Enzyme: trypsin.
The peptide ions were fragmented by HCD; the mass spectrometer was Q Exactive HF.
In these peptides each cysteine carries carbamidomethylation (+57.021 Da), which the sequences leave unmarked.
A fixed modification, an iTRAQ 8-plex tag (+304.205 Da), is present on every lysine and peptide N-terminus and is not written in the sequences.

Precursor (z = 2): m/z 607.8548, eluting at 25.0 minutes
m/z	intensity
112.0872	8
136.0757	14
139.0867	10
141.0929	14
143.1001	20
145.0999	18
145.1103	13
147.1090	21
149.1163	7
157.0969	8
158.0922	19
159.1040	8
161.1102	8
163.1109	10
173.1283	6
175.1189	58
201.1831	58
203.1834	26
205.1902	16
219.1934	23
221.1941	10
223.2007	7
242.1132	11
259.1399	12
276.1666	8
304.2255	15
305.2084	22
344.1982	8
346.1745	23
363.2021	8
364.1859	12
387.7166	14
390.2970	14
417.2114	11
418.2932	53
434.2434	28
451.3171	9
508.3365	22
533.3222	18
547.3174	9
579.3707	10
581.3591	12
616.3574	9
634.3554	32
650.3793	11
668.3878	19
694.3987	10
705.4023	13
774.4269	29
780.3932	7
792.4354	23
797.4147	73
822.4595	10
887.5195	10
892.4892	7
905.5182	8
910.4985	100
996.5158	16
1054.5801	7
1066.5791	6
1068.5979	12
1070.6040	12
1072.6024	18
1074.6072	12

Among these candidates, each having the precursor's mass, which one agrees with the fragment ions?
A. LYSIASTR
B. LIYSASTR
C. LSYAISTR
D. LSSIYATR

Choose A, LYSIASTR. b and y ions with a match: 10 for A, 6 for B, 7 for C and 4 for D.

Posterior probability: 0.99
Peak assignments: 797.41: y7, 175.12: y1, 418.29: b1, 634.36: y6, 434.24: y4, 346.17: y3-NH3, 158.09: y1-NH3, 668.39: b3, 390.30: a1, 136.08: imm. Y, 581.36: b2, 364.19: int. YSI, 259.14: y2-NH3, 417.21: y4-NH3, 650.38: b3-H2O, 547.32: y5, 276.17: y2, 112.09: imm. R-NH3, 363.20: y3, 780.39: y7-NH3